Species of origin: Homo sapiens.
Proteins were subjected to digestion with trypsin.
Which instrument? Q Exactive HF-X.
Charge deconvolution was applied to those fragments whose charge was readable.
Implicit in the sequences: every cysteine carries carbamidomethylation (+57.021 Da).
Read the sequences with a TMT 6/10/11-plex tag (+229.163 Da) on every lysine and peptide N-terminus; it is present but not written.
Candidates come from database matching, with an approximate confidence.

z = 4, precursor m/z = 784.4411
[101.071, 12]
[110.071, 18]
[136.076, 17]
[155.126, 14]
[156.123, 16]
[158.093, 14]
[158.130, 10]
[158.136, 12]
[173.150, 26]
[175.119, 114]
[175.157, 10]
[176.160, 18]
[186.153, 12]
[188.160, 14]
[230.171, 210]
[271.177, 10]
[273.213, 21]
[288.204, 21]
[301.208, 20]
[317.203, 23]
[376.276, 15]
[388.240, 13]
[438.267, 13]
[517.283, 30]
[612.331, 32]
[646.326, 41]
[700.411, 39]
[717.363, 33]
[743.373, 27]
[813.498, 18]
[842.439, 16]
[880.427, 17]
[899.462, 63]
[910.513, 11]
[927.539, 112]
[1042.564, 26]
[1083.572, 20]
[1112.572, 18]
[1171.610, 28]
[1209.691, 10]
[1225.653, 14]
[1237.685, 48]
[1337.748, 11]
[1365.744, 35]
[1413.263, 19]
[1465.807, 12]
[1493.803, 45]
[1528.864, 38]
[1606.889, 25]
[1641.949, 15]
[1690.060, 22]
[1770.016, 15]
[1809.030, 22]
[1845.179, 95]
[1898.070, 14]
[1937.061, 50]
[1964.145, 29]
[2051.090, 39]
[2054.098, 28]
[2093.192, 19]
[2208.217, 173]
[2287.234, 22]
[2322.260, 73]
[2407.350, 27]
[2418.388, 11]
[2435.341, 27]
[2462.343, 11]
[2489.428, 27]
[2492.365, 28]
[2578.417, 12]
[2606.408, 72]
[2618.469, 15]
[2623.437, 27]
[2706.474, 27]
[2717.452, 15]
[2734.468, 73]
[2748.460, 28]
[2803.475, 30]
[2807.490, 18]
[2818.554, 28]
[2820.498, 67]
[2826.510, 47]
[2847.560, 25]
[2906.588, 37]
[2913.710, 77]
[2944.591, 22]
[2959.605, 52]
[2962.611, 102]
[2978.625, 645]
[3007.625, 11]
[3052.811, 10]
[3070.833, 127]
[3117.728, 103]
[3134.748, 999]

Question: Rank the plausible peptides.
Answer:
  SAEEAYKQQIKEDNIGNQLLR	0.99

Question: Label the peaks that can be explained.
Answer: 175.119 is y1 | 288.204 is y2 | 700.411 is y6 | 813.498 is y7 | 927.539 is y8 | 1042.564 is y9 | 1171.610 is y10 | 1528.864 is y11 | 1641.949 is y12 | 1770.016 is y13 | 1898.070 is y14 | 2418.388 is y16 | 1209.691 is y16++ | 2489.428 is y17 | 2618.469 is y18 | 2818.554 is y20 | 317.203 is b1 | 388.240 is b2 | 517.283 is b3 | 646.326 is b4 | 717.363 is b5 | 880.427 is b6 | 1237.685 is b7 | 1365.744 is b8 | 1493.803 is b9 | 1606.889 is b10 | 1964.145 is b11 | 2093.192 is b12 | 2208.217 is b13 | 2322.260 is b14 | 2435.341 is b15 | 2492.365 is b16 | 2606.408 is b17 | 2734.468 is b18 | 2847.560 is b19 | 158.093 is y1-NH3 | 271.177 is y2-NH3 | 910.513 is y8-NH3 | 2717.452 is b18-NH3 | 1337.748 is a8 | 1465.807 is a9 | 2407.350 is a15 | 2578.417 is a17 | 2706.474 is a18 | 3134.748 is parent | 101.071 is imm Q | 136.076 is imm Y | 230.171 is intact tag

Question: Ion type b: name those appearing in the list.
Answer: b1, b2, b3, b4, b5, b6, b7, b8, b9, b10, b11, b12, b13, b14, b15, b16, b17, b18 and b19.

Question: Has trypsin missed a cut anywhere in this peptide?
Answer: The chain stayed uncut after K7 and K11, which makes 2.